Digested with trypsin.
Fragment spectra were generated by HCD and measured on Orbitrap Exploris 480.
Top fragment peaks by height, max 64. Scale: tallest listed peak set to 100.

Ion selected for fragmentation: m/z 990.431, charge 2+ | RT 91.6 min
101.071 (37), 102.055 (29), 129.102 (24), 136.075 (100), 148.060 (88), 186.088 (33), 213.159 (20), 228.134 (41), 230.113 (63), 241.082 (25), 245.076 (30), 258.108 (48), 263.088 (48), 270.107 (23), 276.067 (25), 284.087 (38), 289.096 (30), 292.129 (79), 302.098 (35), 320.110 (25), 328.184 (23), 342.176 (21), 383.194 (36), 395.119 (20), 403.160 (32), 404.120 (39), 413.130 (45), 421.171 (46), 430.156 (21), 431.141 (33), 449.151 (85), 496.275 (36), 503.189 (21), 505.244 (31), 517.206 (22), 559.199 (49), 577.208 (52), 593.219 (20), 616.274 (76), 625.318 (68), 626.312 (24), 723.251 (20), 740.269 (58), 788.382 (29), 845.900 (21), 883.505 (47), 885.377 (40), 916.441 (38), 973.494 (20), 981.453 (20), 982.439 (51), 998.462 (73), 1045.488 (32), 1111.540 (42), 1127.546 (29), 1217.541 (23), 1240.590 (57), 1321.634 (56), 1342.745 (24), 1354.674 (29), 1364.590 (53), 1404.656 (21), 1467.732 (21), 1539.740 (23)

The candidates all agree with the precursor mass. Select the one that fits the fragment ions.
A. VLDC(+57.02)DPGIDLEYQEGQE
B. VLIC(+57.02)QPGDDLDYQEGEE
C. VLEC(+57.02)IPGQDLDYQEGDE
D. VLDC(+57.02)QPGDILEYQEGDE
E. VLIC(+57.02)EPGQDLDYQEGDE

Answer: D
b and y ions matched: 3 for A, 4 for B, 8 for C, 14 for D and 8 for E.

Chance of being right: 99%
Ions assigned: 136.08 [imm. Y] | 148.06 [y1] | 449.15 [y4] | 292.13 [int(YQ)] | 616.27 [b5] | 998.46 [b9] | 625.32 [int(PGDILE)] | 230.11 [int(QE-CO)] | 740.27 [y6] | 1240.59 [b11] | 1364.59 [y12] | 577.21 [y5] | 559.20 [y5-H2O] | 263.09 [y2] | 258.11 [int(QE)] | 421.17 [int(EYQ)] | 1111.54 [b10] | 885.38 [b8] | 404.12 [int(DC(+57.02)Q)] | 101.07 [imm. Q] | 383.19 [int(PGDI)] | 496.28 [int(PGDIL)] | 302.10 [y3-H2O] | 431.14 [y4-H2O] | 403.16 [int(EYQ-H2O)] | 289.10 [int(C(+57.02)Q)] | 245.08 [y2-H2O] | 102.06 [imm. E] | 276.07 [int(DC(+57.02))] | 320.11 [y3] | 328.18 [b3] | 270.11 [int(PGD)] | 517.21 [int(LDC(+57.02)Q)] | 430.16 [int(QEGD)] | 213.16 [b2] | 723.25 [y6-NH3]